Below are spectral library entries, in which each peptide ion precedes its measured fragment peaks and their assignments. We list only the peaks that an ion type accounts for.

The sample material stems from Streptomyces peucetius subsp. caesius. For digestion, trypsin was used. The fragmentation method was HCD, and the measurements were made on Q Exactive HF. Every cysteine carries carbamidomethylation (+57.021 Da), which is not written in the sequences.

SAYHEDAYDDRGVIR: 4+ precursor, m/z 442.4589
  131.082 <0.58> a2+
  136.076 <1.00> Y immonium
  158.093 <0.08> y1-NH3+
  159.077 <0.12> b2+
  175.119 <0.40> y1+
  267.108 <0.09> HE internal
  271.176 <0.05> y2-NH3+
  273.134 <0.10> YH-CO internal
  300.701 <0.29> y5++
  301.130 <0.34> YH internal
  358.215 <0.76> y6++
  382.136 <0.05> HED internal
  415.727 <0.11> y7++
  444.294 <0.13> y4+
  482.562 <0.20> y12+++
  482.897 <0.20> y12+++ isotope
  497.262 <0.07> y8++
  532.780 <0.28> y9++
  545.202 <0.07> YHED internal
  590.293 <0.08> y10++
  654.811 <0.37> y11++
ID confidence: 99%

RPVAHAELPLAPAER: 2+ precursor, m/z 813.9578
  112.087 <0.06> R-NH3 immonium
  157.108 <0.18> y1-H2O+
  158.092 <0.08> y1-NH3+
  169.098 <0.05> AP internal
  175.119 <0.63> y1+
  237.133 <0.03> b2-NH3+
  254.162 <0.05> b2+
  298.139 <0.06> PAE internal
  424.267 <0.04> b4+
  437.750 <0.07> b8++
  455.224 <0.18> y4-NH3+
  472.254 <0.09> y4+
  486.276 <0.05> b9++
  526.260 <0.06> y5-NH3+
  542.817 <0.04> b10++
  735.907 <0.07> y14++
  753.427 <0.10> y7+
  761.402 <0.15> b7+
  804.954 <0.44> prec-H2O++
  805.448 <1.00> prec-NH3++
  866.510 <0.15> y8+
  874.491 <0.09> b8+
  1066.584 <0.06> y10+
  1084.632 <0.04> b10+
  1127.665 <0.08> a11+
  1155.667 <0.21> b11+
  1274.689 <0.04> y12+
  1373.755 <0.05> y13+
  1435.772 <0.05> b14-NH3+
  1452.796 <0.21> b14+
  1470.811 <0.17> y14+
ID confidence: 99%

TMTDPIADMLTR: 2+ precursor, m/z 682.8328
  104.053 <0.06> M immonium
  157.109 <0.02> y1-H2O+
  157.134 <0.04> IA-CO internal
  175.119 <0.11> y1+
  183.149 <0.20> PI-CO internal
  185.092 <0.05> DP-CO internal
  185.129 <0.09> IA internal
  205.101 <0.72> a2+
  211.145 <0.05> PI internal
  213.085 <0.03> DP internal
  233.096 <0.33> b2+
  276.167 <0.05> y2+
  282.182 <0.03> PIA internal
  314.138 <0.03> TDP internal
  334.144 <0.05> b3+
  397.210 <0.04> DPIA internal
  449.170 <0.04> b4+
  458.748 <0.14> y8++
  520.291 <0.29> y4+
  635.314 <0.08> y5+
  706.357 <0.27> y6+
  819.439 <0.12> y7+
  916.493 <1.00> y8+
  1031.515 <0.10> y9+
  1132.574 <0.19> y10+
ID confidence: 99%

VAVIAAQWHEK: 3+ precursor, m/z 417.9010
  101.071 <0.17> Q immonium
  102.056 <0.07> E immonium
  110.072 <0.48> H immonium
  129.102 <1.00> y1-H2O+
  130.087 <0.16> y1-NH3+
  143.118 <0.70> a2+
  147.113 <0.18> y1+
  159.092 <0.18> W immonium
  171.113 <0.45> b2+
  270.182 <0.07> b3+
  284.197 <0.06> AVI internal
  413.214 <0.18> y3+
  435.215 <0.07> y7++
  599.296 <0.14> y4+
  710.327 <0.07> y5-NH3+
  798.392 <0.20> y6+
  869.428 <0.39> y7+
  982.509 <0.06> y8+
ID confidence: 98%